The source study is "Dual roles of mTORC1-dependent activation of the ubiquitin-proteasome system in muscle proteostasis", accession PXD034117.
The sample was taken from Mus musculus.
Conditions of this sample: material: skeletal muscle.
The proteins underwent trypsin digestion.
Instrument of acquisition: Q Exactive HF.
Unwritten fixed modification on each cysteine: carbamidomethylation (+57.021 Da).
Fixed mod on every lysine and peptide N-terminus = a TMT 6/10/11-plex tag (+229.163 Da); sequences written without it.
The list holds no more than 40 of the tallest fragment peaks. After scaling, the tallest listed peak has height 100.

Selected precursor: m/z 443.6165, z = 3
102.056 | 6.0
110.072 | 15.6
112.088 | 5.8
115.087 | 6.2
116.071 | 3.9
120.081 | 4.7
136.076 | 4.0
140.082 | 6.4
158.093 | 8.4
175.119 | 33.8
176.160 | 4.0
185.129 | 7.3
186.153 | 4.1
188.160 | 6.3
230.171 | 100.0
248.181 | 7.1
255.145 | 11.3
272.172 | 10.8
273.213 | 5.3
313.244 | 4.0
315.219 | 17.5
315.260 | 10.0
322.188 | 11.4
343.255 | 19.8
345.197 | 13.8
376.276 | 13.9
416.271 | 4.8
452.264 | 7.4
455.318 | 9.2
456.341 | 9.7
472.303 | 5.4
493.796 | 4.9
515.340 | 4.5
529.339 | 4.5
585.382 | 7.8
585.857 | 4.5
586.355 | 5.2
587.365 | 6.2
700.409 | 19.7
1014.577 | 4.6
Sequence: LIEDKPR, 99%
Modifications: only the fixed ones
Elemental formula: C54[13C]8H107N13[15N]2O16
Calculated monoisotopic mass: 1327.8229 Da
Precursor error: +3.6 ppm
Intensity explained: 61%
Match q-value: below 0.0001
Protein match: Serine/arginine-rich splicing factor 6 (Srsf6, Q3TWW8)
Species: Mus musculus
Neutral mass: 1327.828 Da
Residues the ladder does not order: none
Labelled peaks: tag ion = 230.171, y1 = 175.119, b1 = 343.255, b4 = 700.409, y3++ = 315.219, y2-NH3 = 255.145, y2 = 272.172, a1 = 315.260, b2 = 456.341, y1-NH3 = 158.093, b3 = 585.382, imm(E) = 102.056, imm(R-NH3) = 112.088, y6++ = 493.796, b5++ = 529.339